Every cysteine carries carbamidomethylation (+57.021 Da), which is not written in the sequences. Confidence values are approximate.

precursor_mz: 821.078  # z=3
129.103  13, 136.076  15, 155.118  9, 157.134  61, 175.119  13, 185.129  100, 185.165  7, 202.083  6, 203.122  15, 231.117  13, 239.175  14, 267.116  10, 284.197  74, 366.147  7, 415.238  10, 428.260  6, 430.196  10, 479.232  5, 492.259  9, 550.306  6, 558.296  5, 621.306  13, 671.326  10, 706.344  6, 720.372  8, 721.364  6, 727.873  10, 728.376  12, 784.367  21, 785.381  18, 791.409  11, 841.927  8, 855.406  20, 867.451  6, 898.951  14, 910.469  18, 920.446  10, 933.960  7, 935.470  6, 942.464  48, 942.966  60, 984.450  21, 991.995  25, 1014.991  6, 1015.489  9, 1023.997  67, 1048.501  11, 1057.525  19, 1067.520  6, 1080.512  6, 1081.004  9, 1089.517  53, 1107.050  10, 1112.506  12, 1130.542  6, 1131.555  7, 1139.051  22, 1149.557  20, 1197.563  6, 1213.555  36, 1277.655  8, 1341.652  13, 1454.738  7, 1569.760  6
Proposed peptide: ALVMYSNLDLKTQEAYEM[Oxidation]AVR
Reliability: very high, 99%
Share of listed intensity explained: 86%
Cleavages seen: 17 of 20
Protein: Pseudouridylate synthase TRUB2, mitochondrial (TRUB2, O95900)
Position in protein: 175-195
Residues whose order the peaks leave open: A1-L2, M18-V20
Assigned peaks: 175.119: y1; 492.259: y4; 621.306: y5; 784.367: y6; 855.406: y7; 984.450: y8; 1112.506: y9; 1213.555: y10; 1341.652: y11; 671.326: y11++; 1454.738: y12; 727.873: y12++; 1569.760: y13; 785.381: y13++; 841.927: y14++; 898.951: y15++; 942.464: y16++; 1023.997: y17++; 1089.517: y18++; 1139.051: y19++; 185.129: b2; 284.197: b3; 415.238: b4; 428.260: y4-CH4SO; 720.372: y6-CH4SO; 791.409: y7-CH4SO; 920.446: y8-CH4SO; 1149.557: y10-CH4SO; 1277.655: y11-CH4SO; 910.469: y16-CH4SO++; 933.960: y16-NH3++; 991.995: y17-CH4SO++; 1014.991: y17-H2O++; 1015.489: y17-NH3++; 1080.512: y18-H2O++; 1081.004: y18-NH3++; 1107.050: y19-CH4SO++; 1130.542: y19-NH3++; 157.134: a2; 202.083: internal SN; 203.122: internal VM-CO; 231.117: internal VM; 430.196: internal SNLD; 136.076: immonium Y; 728.376: y12++ iso1; 942.966: y16++ iso1

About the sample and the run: Taxon: Homo sapiens. Enzyme: trypsin. Method used for fragmentation: HCD.